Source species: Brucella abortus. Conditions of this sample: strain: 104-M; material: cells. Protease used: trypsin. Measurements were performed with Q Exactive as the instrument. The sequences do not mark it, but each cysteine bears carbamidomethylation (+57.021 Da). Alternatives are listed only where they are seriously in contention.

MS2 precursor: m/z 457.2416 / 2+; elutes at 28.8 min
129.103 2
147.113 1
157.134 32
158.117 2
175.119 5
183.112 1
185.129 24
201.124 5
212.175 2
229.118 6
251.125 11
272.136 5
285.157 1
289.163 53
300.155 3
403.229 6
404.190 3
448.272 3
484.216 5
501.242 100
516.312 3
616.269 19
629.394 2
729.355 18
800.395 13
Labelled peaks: 175.119 (y1) | 289.163 (y2) | 404.190 (y3) | 501.242 (y4) | 251.125 (y4^2) | 616.269 (y5) | 729.355 (y6) | 800.395 (y7) | 185.129 (b2) | 272.136 (y2-NH3) | 484.216 (y4-NH3) | 157.134 (a2) | 201.124 (ID-CO internal) | 229.118 (ID internal) | 300.155 (AID internal)
Hits:
- LAIDPDNR | high, 99%
Modified residues: none
Calculated monoisotopic mass: 912.4665 Da
Cleavages seen: 7 of 7
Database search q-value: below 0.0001
Protein's organism: Brucella abortus
Precursor neutral mass: 912.469 Da
Order not shown by the fragments: none